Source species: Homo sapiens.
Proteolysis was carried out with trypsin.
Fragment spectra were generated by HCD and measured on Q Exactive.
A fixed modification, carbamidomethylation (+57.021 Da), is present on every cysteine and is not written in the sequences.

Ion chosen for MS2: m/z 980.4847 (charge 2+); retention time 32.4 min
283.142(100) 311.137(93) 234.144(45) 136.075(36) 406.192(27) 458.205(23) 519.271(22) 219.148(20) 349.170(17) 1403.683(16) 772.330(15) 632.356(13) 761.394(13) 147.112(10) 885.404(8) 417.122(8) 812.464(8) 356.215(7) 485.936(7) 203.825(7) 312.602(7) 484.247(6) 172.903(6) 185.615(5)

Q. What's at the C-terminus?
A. Lysine (K)

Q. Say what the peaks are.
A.
147.112,y1
234.144,y2
349.170,y3
406.192,y4
519.271,y5
632.356,y6
761.394,y7
1403.683,y13
311.137,b2
458.205,b3
283.142,a2
356.215,internal-LLE
417.122,internal-GDED
136.075,immonium Y

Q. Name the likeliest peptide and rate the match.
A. FYFVGDEDLLEIIGN(deam)SK
How sure: confident